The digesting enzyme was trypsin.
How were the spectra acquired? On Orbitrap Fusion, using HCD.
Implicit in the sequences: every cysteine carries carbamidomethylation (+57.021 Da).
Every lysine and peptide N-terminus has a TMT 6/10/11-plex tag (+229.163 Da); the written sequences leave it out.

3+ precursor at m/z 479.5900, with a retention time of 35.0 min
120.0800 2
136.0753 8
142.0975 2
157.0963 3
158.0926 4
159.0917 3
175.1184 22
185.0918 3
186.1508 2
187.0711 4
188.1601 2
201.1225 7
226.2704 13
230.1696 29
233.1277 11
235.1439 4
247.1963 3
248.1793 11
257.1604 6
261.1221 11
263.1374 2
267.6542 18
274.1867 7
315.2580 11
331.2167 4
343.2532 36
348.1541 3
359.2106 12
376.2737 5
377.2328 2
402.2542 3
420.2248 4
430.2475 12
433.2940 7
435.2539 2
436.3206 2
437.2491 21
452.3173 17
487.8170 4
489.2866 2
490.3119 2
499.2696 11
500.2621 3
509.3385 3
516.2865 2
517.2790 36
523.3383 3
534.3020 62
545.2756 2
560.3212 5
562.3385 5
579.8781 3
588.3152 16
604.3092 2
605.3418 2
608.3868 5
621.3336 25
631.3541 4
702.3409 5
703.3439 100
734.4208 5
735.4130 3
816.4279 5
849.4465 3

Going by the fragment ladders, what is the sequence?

Taking the precursor at m/z 479.5900 with its charge of 3+, we get a neutral mass of 1435.748 Da.

Starting from water plus a proton (19.018), the y series reads from the C-terminus:
y1 175.1184: +156.1006 = R
y2 274.1867: +99.0683 = V
y3 437.2491: +163.0624 = Y
y4 534.3020: +97.0529 = P
y5 621.3336: +87.0316 = S
y6 734.4208: +113.0872 = L/I
y7 849.4465: +115.0257 = D
Delta mass, final y ion to intact peptide (MH+): 587.31 = unidentified residues

b ions, from the N-terminus, starting at a proton (1.007):
b1 359.2106: +358.2033 = E with the terminal +229.16
b2 430.2475: +71.0369 = A
b3 517.2790: +87.0315 = S
b4 588.3152: +71.0362 = A
b5 703.3439: +115.0287 = D
b6 816.4279: +113.0840 = L/I

Matched peptide: EASADLSPYVR. Calculated mass: 1435.751 Da. The steps do not tell L from I, so the letters chosen there are not shown by the ladders.

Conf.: 99%
Peak assignments:
175.1184 → y1
274.1867 → y2
437.2491 → y3
534.3020 → y4
267.6542 → y4 2+
621.3336 → y5
734.4208 → y6
849.4465 → y7
359.2106 → b1
430.2475 → b2
517.2790 → b3
588.3152 → b4
703.3439 → b5
816.4279 → b6
158.0926 → y1-NH3
257.1604 → y2-NH3
420.2248 → y3-NH3
604.3092 → y5-NH3
499.2696 → b3-H2O
331.2167 → a1
402.2542 → a2
489.2866 → a3
560.3212 → a4
157.0963 → int(SP-CO)
185.0918 → int(SP)
187.0711 → int(AD)
201.1225 → int(LS)
233.1277 → int(PY-CO)
235.1439 → int(YV-CO)
261.1221 → int(PY)
263.1374 → int(YV)
348.1541 → int(SPY)
136.0753 → imm. Y
230.1696 → cleaved tag